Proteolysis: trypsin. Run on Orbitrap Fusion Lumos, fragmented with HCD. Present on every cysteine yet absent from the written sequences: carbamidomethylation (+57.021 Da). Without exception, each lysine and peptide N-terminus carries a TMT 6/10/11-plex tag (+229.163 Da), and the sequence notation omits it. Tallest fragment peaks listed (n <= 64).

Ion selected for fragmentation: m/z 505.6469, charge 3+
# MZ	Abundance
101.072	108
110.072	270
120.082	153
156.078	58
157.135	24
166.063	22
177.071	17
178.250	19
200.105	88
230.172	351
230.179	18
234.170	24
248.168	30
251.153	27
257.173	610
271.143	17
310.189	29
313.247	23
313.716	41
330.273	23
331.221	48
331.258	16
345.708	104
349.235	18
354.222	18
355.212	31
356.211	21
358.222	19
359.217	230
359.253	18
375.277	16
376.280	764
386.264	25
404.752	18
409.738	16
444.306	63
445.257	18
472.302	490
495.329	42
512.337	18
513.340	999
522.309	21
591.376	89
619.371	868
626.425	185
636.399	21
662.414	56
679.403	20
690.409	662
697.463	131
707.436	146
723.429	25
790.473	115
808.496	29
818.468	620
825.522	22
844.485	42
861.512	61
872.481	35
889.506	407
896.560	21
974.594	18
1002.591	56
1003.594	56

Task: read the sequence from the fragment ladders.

The precursor's neutral mass is 1513.919 Da, given m/z 505.6469 and charge 3+.

y ions, from the C-terminus, starting at water plus a proton (19.018):
y1 376.280: +357.262 = K(+229.16)
y2 513.340: +137.060 = H
y3 626.425: +113.085 = L/I
y4 697.463: +71.038 = A
y5 825.522: +128.059 = Q
y6 896.560: +71.038 = A
MH+ - last y ion: 618.37 = unidentified residues

b-ion series, N-terminus onward, starting at 1.007 (a proton):
b1 359.217: +358.210 = E with the terminal +229.16
b2 472.302: +113.085 = L/I
b3 619.371: +147.069 = F
b4 690.409: +71.038 = A
b5 818.468: +128.059 = Q
b6 889.506: +71.038 = A
b7 1002.591: +113.085 = L/I
Step from the final b ion to the whole peptide (MH+ - H2O): 494.32 = a gap consistent with H + K(+229.16)

Peptide matched to the spectrum: ELFAQAIHK, computed mass 1513.902 Da. The steps do not tell L from I, so the letters chosen there are not shown by the ladders.

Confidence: 0.99
Fragment assignments:
513.340 → y2
619.371 → b3
376.280 → y1
690.409 → b4
818.468 → b5
257.173 → y2(2+)
472.302 → b2
889.506 → b6
230.172 → tag ion
110.072 → imm(H)
359.217 → b1
626.425 → y3
120.082 → imm(F)
697.463 → y4
790.473 → a5
101.072 → imm(Q)
591.376 → a3
200.105 → internal AQ
444.306 → a2
861.512 → a6
1003.594 → b7 iso1
662.414 → a4
1002.591 → b7
331.221 → a1
495.329 → y2-18
313.716 → y3(2+)
872.481 → b6-17
808.496 → y5-17
251.153 → internal IH
825.522 → y5
896.560 → y6
349.235 → y4(2+)
974.594 → a7
359.253 → y1-17
404.752 → y5-17(2+)
271.143 → internal AQA